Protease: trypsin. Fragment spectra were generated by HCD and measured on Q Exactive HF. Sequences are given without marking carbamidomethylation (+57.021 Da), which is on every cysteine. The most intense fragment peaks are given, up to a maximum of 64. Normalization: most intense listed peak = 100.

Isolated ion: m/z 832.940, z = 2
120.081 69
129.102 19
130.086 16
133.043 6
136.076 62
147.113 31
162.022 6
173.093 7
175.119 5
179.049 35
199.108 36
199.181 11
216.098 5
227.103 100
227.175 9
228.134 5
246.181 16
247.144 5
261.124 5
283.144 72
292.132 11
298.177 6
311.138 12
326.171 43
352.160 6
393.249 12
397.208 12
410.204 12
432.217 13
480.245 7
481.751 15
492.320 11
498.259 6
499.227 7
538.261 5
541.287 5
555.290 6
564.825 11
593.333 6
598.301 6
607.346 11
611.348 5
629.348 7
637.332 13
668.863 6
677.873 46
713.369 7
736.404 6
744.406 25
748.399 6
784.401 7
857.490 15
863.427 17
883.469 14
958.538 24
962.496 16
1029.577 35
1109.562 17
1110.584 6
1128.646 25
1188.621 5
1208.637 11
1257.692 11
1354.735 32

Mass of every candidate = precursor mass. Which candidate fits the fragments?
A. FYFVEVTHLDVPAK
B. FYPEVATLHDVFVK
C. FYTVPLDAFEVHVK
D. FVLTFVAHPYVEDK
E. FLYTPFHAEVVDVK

Best fit: B
Matched b and y ion counts: 4 for A, 16 for B, 6 for C, 2 for D and 2 for E.

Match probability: 99%
Fragment ions: internal PE at 227.103 | a2 at 283.144 | F immonium at 120.081 | Y immonium at 136.076 | y12^2 at 677.873 | internal PEV at 326.171 | internal PE-CO at 199.108 | y9 at 1029.577 | y12 at 1354.735 | y1 at 147.113 | y10 at 1128.646 | y6 at 744.406 | y8 at 958.538 | y1-H2O at 129.102 | y1-NH3 at 130.086 | y2 at 246.181 | y7 at 857.490 | b2 at 311.138 | y3 at 393.249 | internal PEVA at 397.208 | y5 at 607.346 | y4 at 492.320 | y10^2 at 564.825 | y11 at 1257.692 | internal AT at 173.093 | internal HDVF at 499.227 | y11^2 at 629.348 | internal PEVAT at 498.259 | y12-H2O^2 at 668.863 | internal HDV at 352.160 | internal YP at 261.124 | internal VF at 247.144